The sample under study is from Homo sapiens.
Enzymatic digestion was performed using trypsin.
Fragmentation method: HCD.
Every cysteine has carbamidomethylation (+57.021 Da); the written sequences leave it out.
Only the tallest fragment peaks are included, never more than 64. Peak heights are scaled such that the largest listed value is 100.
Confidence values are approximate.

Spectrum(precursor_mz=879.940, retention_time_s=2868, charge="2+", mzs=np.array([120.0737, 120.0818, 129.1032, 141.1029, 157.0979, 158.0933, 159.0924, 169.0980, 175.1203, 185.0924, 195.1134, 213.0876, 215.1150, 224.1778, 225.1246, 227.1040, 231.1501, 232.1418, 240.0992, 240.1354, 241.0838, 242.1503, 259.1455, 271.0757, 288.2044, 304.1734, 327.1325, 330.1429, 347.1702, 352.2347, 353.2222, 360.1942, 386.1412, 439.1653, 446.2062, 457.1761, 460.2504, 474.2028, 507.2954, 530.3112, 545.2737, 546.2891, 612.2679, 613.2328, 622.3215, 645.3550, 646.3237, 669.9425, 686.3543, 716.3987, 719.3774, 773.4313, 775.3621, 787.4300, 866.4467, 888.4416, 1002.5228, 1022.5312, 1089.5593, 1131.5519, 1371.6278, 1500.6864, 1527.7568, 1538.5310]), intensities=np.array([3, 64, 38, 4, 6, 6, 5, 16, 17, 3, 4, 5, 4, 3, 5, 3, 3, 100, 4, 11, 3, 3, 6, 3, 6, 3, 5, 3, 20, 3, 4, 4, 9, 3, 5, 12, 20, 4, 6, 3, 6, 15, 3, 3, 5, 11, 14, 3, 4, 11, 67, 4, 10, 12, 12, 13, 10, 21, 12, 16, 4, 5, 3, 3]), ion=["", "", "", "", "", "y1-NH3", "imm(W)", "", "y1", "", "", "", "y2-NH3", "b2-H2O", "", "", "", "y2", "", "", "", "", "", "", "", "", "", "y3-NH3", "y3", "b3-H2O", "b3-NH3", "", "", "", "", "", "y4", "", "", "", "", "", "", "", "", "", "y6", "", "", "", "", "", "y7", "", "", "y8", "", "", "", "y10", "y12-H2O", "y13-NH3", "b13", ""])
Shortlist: {"KLQEEGWLEGELN[Deamidated]GR": "99%"}
PTMs: deamidation on N13; Molecular formula: C76H119N21O27; Intensity explained: 36%; From protein: CD2-associated protein (CD2AP, Q9Y5K6); Residues: 31-45